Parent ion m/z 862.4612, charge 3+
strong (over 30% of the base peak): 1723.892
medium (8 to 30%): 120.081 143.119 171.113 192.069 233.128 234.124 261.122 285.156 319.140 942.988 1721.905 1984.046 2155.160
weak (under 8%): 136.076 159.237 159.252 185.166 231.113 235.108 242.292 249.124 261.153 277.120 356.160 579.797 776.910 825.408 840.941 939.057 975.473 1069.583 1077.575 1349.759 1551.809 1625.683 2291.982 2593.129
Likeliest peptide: AVNFGIVYGISDYGLSQNLGITRK (confidence 0.90)
Modified residues: none | Chemical formula: C117H185N31O35 | Theoretical neutral mass: 2584.3649 Da | Precursor mass error: -1.2 ppm | Backbone bonds with an ion: 8 of 23 | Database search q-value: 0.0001 | Protein match: DNA polymerase I (polA, O34996) | Species: Bacillus subtilis | Precursor neutral mass: 2584.362 Da | Residues whose order the peaks leave open: A1-V2, G5-I6, G9-I10, S11-D12, Y13-K24
Identified fragments: 1349.759 is y(12)+; 1551.809 is y(14)+; 1721.905 is y(16)+; 942.988 is y(17)++; 1984.046 is y(18)+; 1077.575 is y(20)++; 171.113 is b(2)+; 285.156 is b(3)+; 143.119 is a(2)+; 319.140 is internal-NFG; 120.081 is imm(F); 136.076 is imm(Y)

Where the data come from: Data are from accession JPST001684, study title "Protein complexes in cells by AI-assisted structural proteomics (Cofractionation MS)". The analysed material came from Bacillus subtilis subsp. subtilis str. 168. Sample conditions: strain: 168. For digestion, trypsin was used. Acquisition was done on Q Exactive.